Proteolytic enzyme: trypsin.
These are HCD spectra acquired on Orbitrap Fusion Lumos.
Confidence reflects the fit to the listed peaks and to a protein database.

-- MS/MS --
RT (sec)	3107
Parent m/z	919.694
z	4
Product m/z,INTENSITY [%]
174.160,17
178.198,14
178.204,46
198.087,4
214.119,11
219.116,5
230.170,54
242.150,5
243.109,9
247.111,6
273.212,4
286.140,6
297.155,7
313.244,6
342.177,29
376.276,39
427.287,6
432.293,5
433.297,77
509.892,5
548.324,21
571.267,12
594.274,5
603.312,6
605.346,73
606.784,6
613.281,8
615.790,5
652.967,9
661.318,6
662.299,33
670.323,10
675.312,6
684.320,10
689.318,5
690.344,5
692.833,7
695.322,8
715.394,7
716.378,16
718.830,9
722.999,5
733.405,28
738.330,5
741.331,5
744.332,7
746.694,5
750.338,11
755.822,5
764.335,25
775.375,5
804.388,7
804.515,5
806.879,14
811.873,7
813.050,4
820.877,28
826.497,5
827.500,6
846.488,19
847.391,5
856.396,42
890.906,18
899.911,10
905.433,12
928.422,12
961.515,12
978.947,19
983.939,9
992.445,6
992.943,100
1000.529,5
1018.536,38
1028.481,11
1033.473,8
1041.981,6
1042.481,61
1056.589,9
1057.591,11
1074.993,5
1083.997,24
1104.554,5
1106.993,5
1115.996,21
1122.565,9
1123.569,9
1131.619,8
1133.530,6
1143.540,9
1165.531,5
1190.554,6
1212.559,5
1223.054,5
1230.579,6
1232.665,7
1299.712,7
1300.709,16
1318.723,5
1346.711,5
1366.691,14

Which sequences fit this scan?
1) [TMT6plex]-C[Carbamidomethyl]NVSNTHTSHC[Carbamidomethyl]LASGEVM[Oxidation]VNTLGDLQGN[Deamidated]GK[TMT6plex] (99%)

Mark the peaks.
376.28 [y1], 433.30 [y2], 548.32 [y3], 605.35 [y4], 733.41 [y5], 846.49 [y6], 961.52 [y7], 1018.54 [y8], 1131.62 [y9], 1232.67 [y10], 1346.71 [y11], 603.31 [b3], 690.34 [b4], 804.39 [b5], 905.43 [b6], 1143.54 [b8], 1230.58 [b9], 615.79 [b9++], 684.32 [b10++], 764.34 [b11++], 509.89 [b11+++], 820.88 [b12++], 856.40 [b13++], 571.27 [b13+++], 899.91 [b14++], 928.42 [b15++], 992.94 [b16++], 662.30 [b16+++], 695.32 [b17+++], 1116.00 [b18++], 744.33 [b18+++], 1165.53 [b19++], 716.38 [y5-NH3], 1000.53 [y8-H2O], 1212.56 [b9-H2O], 606.78 [b9-H2O++], 675.31 [b10-H2O++], 755.82 [b11-NH3++], 811.87 [b12-H2O++], 847.39 [b13-H2O++], 890.91 [b14-H2O++], 983.94 [b16-H2O++], 1033.47 [b17-H2O++], 1106.99 [b18-H2O++], 214.12 [internal NV], 219.12 [internal VM[Oxidation]-CO], 242.15 [internal LQ], 247.11 [internal VM[Oxidation]], 286.14 [internal GEV], 230.17 [cleaved tag]

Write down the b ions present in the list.
b3, b4, b5, b6, b8, b9, b10, b11, b12, b13, b14, b15, b16, b17, b18 and b19.